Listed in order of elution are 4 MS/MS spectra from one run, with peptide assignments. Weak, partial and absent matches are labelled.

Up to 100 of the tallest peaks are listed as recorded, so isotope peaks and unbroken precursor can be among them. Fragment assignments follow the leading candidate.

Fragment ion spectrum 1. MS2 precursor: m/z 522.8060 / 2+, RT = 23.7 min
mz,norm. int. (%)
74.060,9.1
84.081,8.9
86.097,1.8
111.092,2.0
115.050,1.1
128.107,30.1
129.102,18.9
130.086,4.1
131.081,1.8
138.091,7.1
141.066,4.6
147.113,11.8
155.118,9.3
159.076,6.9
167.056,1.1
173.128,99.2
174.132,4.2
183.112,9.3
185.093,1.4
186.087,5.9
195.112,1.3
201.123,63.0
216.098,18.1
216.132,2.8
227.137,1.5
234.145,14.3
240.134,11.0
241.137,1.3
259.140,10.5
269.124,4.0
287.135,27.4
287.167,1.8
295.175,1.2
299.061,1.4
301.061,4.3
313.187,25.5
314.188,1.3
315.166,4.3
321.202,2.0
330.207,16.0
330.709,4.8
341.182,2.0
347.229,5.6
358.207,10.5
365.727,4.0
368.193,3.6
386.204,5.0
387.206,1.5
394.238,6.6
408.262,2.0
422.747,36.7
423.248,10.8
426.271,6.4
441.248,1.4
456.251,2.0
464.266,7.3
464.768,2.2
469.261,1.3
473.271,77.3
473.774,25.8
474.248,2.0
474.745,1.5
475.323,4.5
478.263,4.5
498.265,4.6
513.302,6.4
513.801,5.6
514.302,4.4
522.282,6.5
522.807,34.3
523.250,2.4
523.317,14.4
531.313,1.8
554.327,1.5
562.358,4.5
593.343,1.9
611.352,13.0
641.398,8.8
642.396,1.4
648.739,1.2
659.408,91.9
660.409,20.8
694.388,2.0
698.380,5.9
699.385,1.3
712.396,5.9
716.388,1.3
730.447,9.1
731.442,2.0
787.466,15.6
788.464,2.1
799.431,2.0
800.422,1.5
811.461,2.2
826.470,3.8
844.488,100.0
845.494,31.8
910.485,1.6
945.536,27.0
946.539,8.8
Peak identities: 844.488 is y9, 173.128 is a2, 659.408 is y6, 473.271 is y10²⁺, 201.123 is b2, 422.747 is y9²⁺, 522.807 is prec²⁺, 845.494 is y9 13C, 287.135 is internal-TGGA, 945.536 is y10, 473.774 is y10²⁺ 13C, 313.187 is internal-PSK, 660.409 is y6 13C, 129.102 is y1-H2O, 216.098 is internal-TGG, 330.207 is y6²⁺, 787.466 is y8, 234.145 is y2, 147.113 is y1, 240.134 is b3-H2O, 423.248 is y9²⁺ 13C, 358.207 is a5, 183.112 is b2-H2O, 74.060 is Imm-T, 730.447 is y7, 84.081 is Imm-K-NH3, 946.539 is y10 13C, 641.398 is y6-H2O, 464.266 is y10-H2O²⁺, 159.076 is internal-TG, 394.238 is y8²⁺, 426.271 is internal-PSKL, 513.302 is internal-PSKLS, 698.380 is b8, 186.087 is internal-GGA, 347.229 is y3, 386.204 is b5, 330.709 is y6²⁺ 13C, 141.066 is internal-TG-H2O, 475.323 is y4, 562.358 is y5, 514.302 is internal-PSKLS 13C, 315.166 is b4, 174.132 is a2 13C, 130.086 is y1-NH3, 365.727 is y7²⁺, 826.470 is y9-H2O, 368.193 is b5-H2O, 216.132 is y2-H2O, 464.768 is y10-H2O²⁺ 13C, 811.461 is b9, 788.464 is y8 13C, 321.202 is y6-H2O²⁺, 341.182 is b8-NH3²⁺, 131.081 is internal-TG-CO, 86.097 is Imm-L/I, 387.206 is b5 13C, 185.093 is internal-PS, 642.396 is y6-H2O 13C, 699.385 is b8 13C, 241.137 is b3-H2O 13C, 314.188 is internal-PSK 13C, 295.175 is internal-PSK-H2O, 115.050 is internal-GG
Call: VTGGAPSKLSK - very strong, 99%
Calculated monoisotopic mass: 1043.5975 Da | Error: -0.1 ppm

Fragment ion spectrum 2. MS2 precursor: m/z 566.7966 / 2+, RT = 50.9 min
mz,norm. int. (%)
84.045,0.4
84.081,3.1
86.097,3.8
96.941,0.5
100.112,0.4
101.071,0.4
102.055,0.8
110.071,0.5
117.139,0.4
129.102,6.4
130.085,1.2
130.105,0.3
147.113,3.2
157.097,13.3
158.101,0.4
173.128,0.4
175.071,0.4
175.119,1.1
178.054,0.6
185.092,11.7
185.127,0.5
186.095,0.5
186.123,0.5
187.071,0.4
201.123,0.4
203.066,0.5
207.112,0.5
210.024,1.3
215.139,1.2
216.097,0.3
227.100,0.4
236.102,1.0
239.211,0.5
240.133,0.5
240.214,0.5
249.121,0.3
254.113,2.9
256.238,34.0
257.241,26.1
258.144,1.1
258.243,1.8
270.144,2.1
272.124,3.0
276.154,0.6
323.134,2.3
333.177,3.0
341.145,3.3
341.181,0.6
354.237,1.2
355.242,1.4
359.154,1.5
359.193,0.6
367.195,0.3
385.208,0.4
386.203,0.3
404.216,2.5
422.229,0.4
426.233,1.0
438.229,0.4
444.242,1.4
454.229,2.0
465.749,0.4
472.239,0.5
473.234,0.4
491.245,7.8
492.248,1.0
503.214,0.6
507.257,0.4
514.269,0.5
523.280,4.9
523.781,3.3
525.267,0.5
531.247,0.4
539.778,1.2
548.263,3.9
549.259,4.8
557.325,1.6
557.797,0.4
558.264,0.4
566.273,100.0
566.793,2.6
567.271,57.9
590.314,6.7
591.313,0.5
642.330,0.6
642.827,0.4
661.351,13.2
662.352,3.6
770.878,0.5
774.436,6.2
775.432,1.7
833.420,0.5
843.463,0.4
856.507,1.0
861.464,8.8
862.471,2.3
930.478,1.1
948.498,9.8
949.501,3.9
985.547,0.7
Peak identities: 661.351 is y6, 491.245 is y4, 590.314 is y5, 129.102 is y1-H2O, 774.436 is y7, 86.097 is Imm-L/I, 662.352 is y6 13C, 341.145 is b3-H2O, 147.113 is y1, 84.081 is Imm-K-NH3, 566.793 is prec²⁺, 454.229 is b4-H2O, 359.154 is b3, 444.242 is a4, 130.085 is y1-NH3, 492.248 is y4 13C, 102.055 is Imm-E, 591.313 is y5 13C, 525.267 is b5-H2O, 472.239 is b4, 101.071 is Imm-Q, 84.045 is Imm-E-H2O, 473.234 is y4-H2O, 557.797 is prec-H2O²⁺, 130.105 is y1-H2O 13C
Call: TEQLAVQESK - moderate, 75%

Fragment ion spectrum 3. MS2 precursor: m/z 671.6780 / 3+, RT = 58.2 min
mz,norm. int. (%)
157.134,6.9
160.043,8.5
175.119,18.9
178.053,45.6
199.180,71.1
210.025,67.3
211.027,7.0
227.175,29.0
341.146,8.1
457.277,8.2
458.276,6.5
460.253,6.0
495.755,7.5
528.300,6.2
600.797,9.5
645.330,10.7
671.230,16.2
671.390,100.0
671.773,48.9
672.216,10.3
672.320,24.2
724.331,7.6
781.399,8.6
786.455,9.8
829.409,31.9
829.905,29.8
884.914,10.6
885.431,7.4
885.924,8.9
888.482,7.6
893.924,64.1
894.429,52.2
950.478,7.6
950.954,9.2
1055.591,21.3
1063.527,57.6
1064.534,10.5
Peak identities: 199.180 is a2, 893.924 is y16²⁺, 1063.527 is y10, 894.429 is y16²⁺ 13C, 829.409 is y15²⁺, 829.905 is y15²⁺ 13C, 227.175 is b2, 175.119 is y1, 884.914 is y16-H2O²⁺, 1064.534 is y10 13C, 600.797 is y11²⁺, 781.399 is y7, 950.478 is b8, 885.431 is y16-NH3²⁺, 460.253 is y4
Call: IIETQVEHPNAPSHSTPR - strong, 90%
Calculated monoisotopic mass: 2012.0076 Da | Error: +2.3 ppm

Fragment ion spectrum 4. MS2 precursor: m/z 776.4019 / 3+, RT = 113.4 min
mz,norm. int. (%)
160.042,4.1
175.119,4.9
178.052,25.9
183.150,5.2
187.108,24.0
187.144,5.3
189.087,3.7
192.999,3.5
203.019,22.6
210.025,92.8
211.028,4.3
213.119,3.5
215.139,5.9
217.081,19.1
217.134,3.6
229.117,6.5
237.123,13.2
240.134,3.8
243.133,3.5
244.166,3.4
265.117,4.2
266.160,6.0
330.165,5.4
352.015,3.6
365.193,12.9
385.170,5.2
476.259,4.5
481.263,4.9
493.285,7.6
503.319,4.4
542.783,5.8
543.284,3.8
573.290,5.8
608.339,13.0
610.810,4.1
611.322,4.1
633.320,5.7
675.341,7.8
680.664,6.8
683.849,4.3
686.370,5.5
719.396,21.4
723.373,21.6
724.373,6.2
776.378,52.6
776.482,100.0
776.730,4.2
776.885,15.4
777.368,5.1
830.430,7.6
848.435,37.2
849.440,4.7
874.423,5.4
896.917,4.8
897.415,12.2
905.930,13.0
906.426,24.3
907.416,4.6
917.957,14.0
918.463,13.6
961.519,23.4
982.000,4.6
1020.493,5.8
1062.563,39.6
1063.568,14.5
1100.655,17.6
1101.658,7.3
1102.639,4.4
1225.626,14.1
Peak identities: 1062.563 is y9, 848.435 is y7, 961.519 is y8, 719.396 is y6, 1063.568 is y9 13C, 1225.626 is y10, 917.957 is y15²⁺, 918.463 is y15²⁺ 13C, 365.193 is b3, 493.285 is b4, 830.430 is y7-H2O, 542.783 is b9-H2O²⁺, 633.320 is b10²⁺, 330.165 is internal-IES, 481.263 is y8²⁺, 849.440 is y7 13C, 982.000 is y16²⁺, 476.259 is b4-NH3, 503.319 is y4, 683.849 is b11²⁺, 543.284 is b9-H2O²⁺ 13C
Call: LNHKPFTYTYTIESEKVEK - strong, 90%
Calculated monoisotopic mass: 2326.1845 Da | Error: -0.3 ppm

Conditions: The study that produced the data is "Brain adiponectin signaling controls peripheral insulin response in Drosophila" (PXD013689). Taxon: Drosophila melanogaster. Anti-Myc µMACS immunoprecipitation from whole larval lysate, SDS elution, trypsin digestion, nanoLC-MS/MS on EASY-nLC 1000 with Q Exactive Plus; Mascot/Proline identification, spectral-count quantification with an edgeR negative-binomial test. Experimental condition: material: whole larvae lysate; extract: anti-Myc immunoprecipitation. The peptides result from digestion with trypsin.